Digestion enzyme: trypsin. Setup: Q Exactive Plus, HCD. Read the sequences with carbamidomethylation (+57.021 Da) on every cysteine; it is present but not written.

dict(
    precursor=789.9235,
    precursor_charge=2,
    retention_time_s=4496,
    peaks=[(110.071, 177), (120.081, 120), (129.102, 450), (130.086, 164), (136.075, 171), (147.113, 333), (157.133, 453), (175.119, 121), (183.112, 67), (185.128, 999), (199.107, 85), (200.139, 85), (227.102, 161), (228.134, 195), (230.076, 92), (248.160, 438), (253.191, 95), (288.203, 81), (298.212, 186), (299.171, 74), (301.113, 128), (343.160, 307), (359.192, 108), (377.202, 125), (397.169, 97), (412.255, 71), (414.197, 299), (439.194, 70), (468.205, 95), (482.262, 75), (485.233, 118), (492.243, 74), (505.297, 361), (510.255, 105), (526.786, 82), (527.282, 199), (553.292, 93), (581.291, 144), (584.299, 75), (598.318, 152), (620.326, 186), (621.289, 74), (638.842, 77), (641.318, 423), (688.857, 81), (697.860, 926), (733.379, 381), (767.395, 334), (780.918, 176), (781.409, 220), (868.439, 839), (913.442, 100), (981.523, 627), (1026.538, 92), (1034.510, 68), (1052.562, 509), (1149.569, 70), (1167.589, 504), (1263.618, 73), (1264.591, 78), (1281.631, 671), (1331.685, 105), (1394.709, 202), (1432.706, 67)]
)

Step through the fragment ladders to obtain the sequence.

A precursor at m/z 789.9235 with charge 2+ means a neutral mass of 1577.832 Da.

Take water plus a proton (19.018) as the start and read the y series from the C-terminus:
y1 147.113: +128.095 = K
y2 248.160: +101.047 = T
y3 377.202: +129.042 = E
y4 505.297: +128.095 = K
y5 620.326: +115.029 = D
y6 767.395: +147.069 = F
y7 868.439: +101.044 = T
y8 981.523: +113.084 = L/I
y9 1052.562: +71.039 = A
y10 1167.589: +115.027 = D
y11 1281.631: +114.042 = N
y12 1394.709: +113.078 = L/I
From the end of the y ladder to the whole peptide (MH+): 184.13 = a gap that may be A + L/I (this step gives no order)

b series from the N-terminal end, starting value H+ (1.007):
b2 185.128: +184.121 = a gap that may be A + L/I (this step gives no order)
b3 298.212: +113.084 = L/I
b4 412.255: +114.043 = N
b5 527.282: +115.027 = D
b6 598.318: +71.036 = A
b 1331.685: +733.367 = an unresolved gap
From the last b ion to the whole peptide (MH+ - H2O): 229.14 = a gap that may be K + T (this step gives no order)

So far the sequence reads (184.121 Da)LNDALTFDKETK, with masses in place of the unread parts. Mass does not tell L from I, so L stands for either.

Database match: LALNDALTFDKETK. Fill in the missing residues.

184.121 Da is LA, whose residues add up to 184.121.
Whole peptide: calculated 1577.830 Da, measured 1577.832.

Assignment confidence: high
Peaks accounted for: 147.113 [y1], 248.160 [y2], 377.202 [y3], 505.297 [y4], 620.326 [y5], 767.395 [y6], 868.439 [y7], 981.523 [y8], 1052.562 [y9], 526.786 [y9^2+], 1167.589 [y10], 584.299 [y10^2+], 1281.631 [y11], 641.318 [y11^2+], 1394.709 [y12], 697.860 [y12^2+], 733.379 [y13^2+], 185.128 [b2], 298.212 [b3], 412.255 [b4], 527.282 [b5], 598.318 [b6], 1331.685 [b12], 129.102 [y1-18], 130.086 [y1-17], 359.192 [y3-18], 482.262 [y8-18^2+], 1149.569 [y10-18], 1263.618 [y11-18], 688.857 [y12-18^2+], 510.255 [b5-17], 581.291 [b6-17], 157.133 [a2], 780.918 [p-18^2+], 781.409 [p-17^2+], 200.139 [int. LN-28], 228.134 [int. LN], 230.076 [int. ND], 299.171 [int. ALN], 301.113 [int. NDA], 343.160 [int. LND], 414.197 [int. ALND], 492.243 [int. TFDK], 120.081 [immonium F]